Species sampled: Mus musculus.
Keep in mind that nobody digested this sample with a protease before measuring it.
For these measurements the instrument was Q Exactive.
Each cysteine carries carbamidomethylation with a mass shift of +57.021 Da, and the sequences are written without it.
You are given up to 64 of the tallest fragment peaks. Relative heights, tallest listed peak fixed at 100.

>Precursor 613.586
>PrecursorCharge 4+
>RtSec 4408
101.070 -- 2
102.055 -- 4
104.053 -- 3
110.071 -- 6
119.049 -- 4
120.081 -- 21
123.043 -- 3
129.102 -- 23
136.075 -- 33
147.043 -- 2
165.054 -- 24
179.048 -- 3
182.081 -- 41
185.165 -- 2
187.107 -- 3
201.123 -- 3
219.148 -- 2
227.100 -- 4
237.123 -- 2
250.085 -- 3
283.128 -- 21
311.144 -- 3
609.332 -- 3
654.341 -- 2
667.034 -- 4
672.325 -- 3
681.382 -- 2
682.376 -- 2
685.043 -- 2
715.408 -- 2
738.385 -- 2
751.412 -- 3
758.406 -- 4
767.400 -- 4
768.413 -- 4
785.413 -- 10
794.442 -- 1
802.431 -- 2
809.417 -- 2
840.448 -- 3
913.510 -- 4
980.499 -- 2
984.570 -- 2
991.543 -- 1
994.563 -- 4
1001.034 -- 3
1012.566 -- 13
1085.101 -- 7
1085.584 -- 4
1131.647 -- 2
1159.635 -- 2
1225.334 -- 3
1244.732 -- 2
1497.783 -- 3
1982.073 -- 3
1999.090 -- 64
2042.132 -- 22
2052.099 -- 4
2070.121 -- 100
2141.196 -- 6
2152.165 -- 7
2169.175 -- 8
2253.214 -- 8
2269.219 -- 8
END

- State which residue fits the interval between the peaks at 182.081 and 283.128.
  Gap of 101.047 observed, consistent with residue mass 101.048 for threonine (T).

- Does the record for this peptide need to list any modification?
  No, none to report.

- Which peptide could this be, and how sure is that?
  EETRGVLKVFLENVIRDAVTY
Conf.: 0.99

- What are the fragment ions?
  b18: 2070.121
b17: 1999.090
y1: 182.081
imm Y: 136.075
a18: 2042.132
y2: 283.128
imm F: 120.081
b9: 1012.566
b7: 785.413
b20-NH3: 2253.214
b19: 2169.175
b19 2+: 1085.101
b19-NH3: 2152.165
a19: 2141.196
b7-H2O: 767.400
b8: 913.510
b9-H2O: 994.563
b17 3+: 667.034
b18-H2O: 2052.099
b13 2+: 758.406
a1: 102.055
b6: 672.325
p-NH3 4+: 609.332
b13-H2O: 1497.783
internal VT: 201.123
b17-NH3: 1982.073
b10: 1159.635
a10: 1131.647
b17-NH3 2+: 991.543